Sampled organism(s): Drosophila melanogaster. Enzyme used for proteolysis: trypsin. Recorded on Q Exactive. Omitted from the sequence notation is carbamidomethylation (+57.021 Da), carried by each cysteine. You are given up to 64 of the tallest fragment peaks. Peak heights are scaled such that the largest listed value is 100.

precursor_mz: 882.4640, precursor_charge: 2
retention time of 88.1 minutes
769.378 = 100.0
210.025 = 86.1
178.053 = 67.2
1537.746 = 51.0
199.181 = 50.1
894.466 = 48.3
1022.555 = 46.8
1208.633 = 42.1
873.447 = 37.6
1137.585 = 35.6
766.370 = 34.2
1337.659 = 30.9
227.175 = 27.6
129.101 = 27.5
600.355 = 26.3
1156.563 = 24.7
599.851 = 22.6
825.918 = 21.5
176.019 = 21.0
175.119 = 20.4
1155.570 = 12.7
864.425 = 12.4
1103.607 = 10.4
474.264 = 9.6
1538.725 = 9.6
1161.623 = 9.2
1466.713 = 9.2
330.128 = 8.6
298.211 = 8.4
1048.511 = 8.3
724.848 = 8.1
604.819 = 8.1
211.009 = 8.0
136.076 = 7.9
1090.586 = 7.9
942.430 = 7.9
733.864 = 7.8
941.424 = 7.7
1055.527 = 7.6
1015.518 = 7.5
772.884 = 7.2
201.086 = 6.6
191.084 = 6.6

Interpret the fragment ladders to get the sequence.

The uncharged mass of the precursor at m/z 882.4640 (2+) is 1762.913 Da.

y ladder from the C-terminus, baseline water + proton = 19.018:
y1 175.119: +156.101 = R
y ion 474.264: +299.145 = tentatively L/I + W, order unknown
y ion 766.370: +292.106 = tentatively E + Y, order unknown
y ion 894.466: +128.096 = K
y ion 1022.555: +128.089 = K
y ion 1137.585: +115.030 = D
y ion 1208.633: +71.048 = A
y ion 1337.659: +129.026 = E
y ion 1466.713: +129.054 = E
y ion 1537.746: +71.033 = A
Gap between the last y ion and the whole peptide (MH+): 226.17 = perhaps L/I + L/I

Reading from the N-terminal end, the b series starts at a proton (1.007):
b2 227.175: +226.168 = perhaps L/I + L/I
b3 298.211: +71.036 = A
b ion 1161.623: +863.412 = an unread stretch

The complement of y 766.370 lies 163.06 from b 1161.623: Y
The complement of y 474.264 lies 129.04 from b 1161.623: E

Sequence with mass gaps: (226.168 Da)AEEADKKYE(299.145 Da)R.

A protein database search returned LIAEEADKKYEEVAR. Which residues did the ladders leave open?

226.168 Da is LI, whose residues add up to 226.168.
299.145 Da is EVA, whose residues add up to 299.148.
The peptide's calculated mass is 1762.910 Da.

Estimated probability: 99%
Fragment annotation: 136.08 -> imm(Y); 175.12 -> y1; 199.18 -> a2; 201.09 -> internal-AE; 227.18 -> b2; 298.21 -> b3; 330.13 -> internal-AEE; 474.26 -> y4; 604.82 -> y10++; 724.85 -> y12-H2O++; 733.86 -> y12++; 766.37 -> y6; 769.38 -> y13++; 825.92 -> y14++; 873.45 -> parent-H2O++; 894.47 -> y7; 1022.56 -> y8; 1137.59 -> y9; 1161.62 -> b10; 1208.63 -> y10; 1337.66 -> y11; 1466.71 -> y12; 1537.75 -> y13